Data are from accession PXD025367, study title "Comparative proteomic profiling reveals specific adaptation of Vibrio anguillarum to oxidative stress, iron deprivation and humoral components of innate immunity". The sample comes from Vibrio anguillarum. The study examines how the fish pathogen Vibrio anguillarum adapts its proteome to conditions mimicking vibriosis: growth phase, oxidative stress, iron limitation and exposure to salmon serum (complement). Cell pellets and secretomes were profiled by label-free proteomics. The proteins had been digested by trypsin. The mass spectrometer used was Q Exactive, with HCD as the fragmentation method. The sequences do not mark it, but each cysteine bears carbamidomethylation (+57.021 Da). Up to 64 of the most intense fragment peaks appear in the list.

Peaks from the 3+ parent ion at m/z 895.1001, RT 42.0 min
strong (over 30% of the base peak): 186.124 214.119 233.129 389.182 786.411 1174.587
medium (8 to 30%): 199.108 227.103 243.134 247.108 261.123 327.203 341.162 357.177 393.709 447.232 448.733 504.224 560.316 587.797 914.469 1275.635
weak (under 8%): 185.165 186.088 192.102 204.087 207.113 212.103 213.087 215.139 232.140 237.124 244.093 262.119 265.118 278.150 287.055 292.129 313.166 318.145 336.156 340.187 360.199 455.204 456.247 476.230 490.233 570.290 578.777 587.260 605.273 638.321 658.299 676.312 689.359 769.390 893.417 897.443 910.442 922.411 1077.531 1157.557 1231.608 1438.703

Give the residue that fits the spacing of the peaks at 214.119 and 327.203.
It works out to 113.084, which fits leucine or isoleucine (L/I) (residue mass 113.084).

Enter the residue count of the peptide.
The peptide has 23 residues.

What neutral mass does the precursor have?
The value is 2682.278 Da, the product of (m/z − 1.00728) and 3.

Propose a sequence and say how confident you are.
NVLENPGWYTAYTPYQPEISQGR
Confidence: 0.99

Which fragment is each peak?
232.140	y2
360.199	y3
447.232	y4
560.316	y5
689.359	y6
786.411	y7
393.709	y7(2+)
914.469	y8
1077.531	y9
1174.587	y10
587.797	y10(2+)
1275.635	y11
638.321	y11(2+)
1438.703	y12
214.119	b2
327.203	b3
456.247	b4
570.290	b5
910.442	b8
769.390	y7-NH3
897.443	y8-NH3
448.733	y8-H2O(2+)
1157.557	y10-NH3
893.417	b8-NH3
186.124	a2
186.088	QG internal
199.108	TP internal
212.103	NP internal
215.139	LE-CO internal
227.103	PE internal
233.129	PY-CO internal
237.124	YT-CO internal
243.134	LE internal
244.093	EN internal
247.108	YT-H2O internal
261.123	PY internal
265.118	YT internal
292.129	YQ internal
318.145	YTA-H2O internal
336.156	YTA internal
340.187	PEI internal
341.162	PGW internal
357.177	LEN internal
389.182	PYQ internal
455.204	NPGW internal
490.233	TPYQ internal
504.224	PGWY internal
605.273	PGWYT internal
676.312	PGWYTA internal